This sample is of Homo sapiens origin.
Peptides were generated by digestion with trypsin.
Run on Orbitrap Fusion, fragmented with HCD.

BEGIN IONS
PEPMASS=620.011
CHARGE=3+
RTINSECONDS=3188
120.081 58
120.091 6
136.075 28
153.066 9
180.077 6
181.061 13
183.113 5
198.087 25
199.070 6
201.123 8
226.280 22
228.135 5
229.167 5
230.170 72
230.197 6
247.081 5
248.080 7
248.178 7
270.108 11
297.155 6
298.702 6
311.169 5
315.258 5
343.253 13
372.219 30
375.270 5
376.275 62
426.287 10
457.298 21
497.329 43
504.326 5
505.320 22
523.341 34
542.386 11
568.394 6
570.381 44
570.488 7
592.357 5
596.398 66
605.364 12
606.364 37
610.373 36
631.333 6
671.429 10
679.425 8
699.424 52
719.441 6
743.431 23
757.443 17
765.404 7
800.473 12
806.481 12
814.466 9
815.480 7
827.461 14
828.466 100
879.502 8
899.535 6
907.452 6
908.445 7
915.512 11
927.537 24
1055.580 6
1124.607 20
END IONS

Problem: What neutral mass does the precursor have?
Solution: With 1.00728 as the proton mass, (m/z − 1.00728) × 3 = 1857.011 Da.

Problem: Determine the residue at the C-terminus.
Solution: Lysine, K.

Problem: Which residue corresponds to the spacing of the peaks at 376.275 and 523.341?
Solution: Peak-to-peak difference 147.066; matches phenylalanine (F), residue mass 147.068.

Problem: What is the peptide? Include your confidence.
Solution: (tmt)-PVAVM(ox)AESAFSFK(tmt) (confidence 99%)

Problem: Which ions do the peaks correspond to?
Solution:
120.081 immonium F
230.170 tag ion
376.275 y1
426.287 b2
497.329 b3
523.341 y2
592.357 y3-H2O
596.398 b4
610.373 y3
743.431 b5
757.443 y4
814.466 b6
828.466 y5
915.512 y6

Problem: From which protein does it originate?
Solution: COP9 signalosome complex subunit 8 (COPS8, Q99627), residues 2 to 14.

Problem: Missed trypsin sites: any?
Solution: None.